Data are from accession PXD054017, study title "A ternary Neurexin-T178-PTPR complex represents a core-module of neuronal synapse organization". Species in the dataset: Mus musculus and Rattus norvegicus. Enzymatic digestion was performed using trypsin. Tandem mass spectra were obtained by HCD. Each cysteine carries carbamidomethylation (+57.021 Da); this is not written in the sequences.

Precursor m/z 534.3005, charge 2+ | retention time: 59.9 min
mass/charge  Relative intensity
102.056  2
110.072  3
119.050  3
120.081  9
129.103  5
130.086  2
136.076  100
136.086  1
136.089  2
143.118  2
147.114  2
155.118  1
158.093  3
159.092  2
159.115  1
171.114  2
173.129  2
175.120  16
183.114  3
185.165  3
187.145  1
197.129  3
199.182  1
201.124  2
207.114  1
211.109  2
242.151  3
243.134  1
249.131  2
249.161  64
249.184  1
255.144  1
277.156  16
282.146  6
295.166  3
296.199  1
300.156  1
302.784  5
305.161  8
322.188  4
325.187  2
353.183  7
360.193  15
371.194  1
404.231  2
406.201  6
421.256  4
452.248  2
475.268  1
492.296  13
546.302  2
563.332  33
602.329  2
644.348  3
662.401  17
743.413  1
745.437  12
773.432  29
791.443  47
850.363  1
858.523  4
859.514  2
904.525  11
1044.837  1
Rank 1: YLT(+27.99)VAAVFR (fairly high)
Modifications: formylation on T3
Chemical formula: C51H78N12O13
Monoisotopic mass: 1066.5811 Da
Error: +5.0 ppm
Cleavages seen: 8 of 8
Precursor neutral mass: 1066.586 Da
Annotated peaks: imm. F = 120.081; imm. Y = 136.076; internal VA-CO = 143.118; y1-NH3 = 158.093; internal VA = 171.114; y1 = 175.120; internal VAA = 242.151; internal LT(+27.99) = 243.134; a2 = 249.161; b2 = 277.156; internal T(+27.99)VA-H2O = 282.146; internal T(+27.99)VA = 300.156; y2-NH3 = 305.161; y2 = 322.188; internal T(+27.99)VAA = 371.194; y3-NH3 = 404.231; b3 = 406.201; y3 = 421.256; y4-NH3 = 475.268; y4 = 492.296; y5-NH3 = 546.302; y5 = 563.332; y6 = 662.401; y7-H2O = 773.432; y7 = 791.443; y8 = 904.525